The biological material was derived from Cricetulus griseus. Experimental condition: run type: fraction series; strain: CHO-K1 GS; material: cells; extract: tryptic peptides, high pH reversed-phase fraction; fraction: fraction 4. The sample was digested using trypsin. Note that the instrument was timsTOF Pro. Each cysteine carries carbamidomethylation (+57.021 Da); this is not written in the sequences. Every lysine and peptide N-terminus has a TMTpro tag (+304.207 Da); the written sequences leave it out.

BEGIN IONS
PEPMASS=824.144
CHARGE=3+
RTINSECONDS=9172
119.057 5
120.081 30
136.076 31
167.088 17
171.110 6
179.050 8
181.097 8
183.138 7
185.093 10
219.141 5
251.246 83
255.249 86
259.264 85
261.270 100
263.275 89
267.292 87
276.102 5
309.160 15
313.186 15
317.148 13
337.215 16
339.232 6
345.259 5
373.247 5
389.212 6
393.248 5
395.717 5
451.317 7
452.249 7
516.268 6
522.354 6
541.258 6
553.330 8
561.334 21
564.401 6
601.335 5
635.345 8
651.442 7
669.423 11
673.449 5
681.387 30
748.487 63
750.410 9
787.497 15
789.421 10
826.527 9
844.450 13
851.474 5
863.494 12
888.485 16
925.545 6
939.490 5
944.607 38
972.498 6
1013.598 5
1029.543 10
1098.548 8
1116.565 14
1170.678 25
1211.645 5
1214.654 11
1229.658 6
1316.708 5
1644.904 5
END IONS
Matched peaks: 451.317: y1 +K, 564.401: y2 +L, 651.442: y3 +S, 748.487: y4 +P, 944.607: y6 +PV, 553.330: b2 +TF, 681.387: b3 +Q, 844.450: b4 +Y, 972.498: b5 +Q, 1029.543: b6 +G, 1116.565: b7 +S, 1229.658: b8 +L, 669.423: y10-17^2+, 1098.548: b7-18, 1211.645: b8-18, 120.081: imm. F, 136.076: imm. Y
Match: TFQYQGSLPSLPVPSLK
ID confidence: 0.99
Modifications: only the fixed ones | Monoisotopic mass: 2469.4128 Da | Explained intensity: 25% | Precursor neutral mass: 2469.410 Da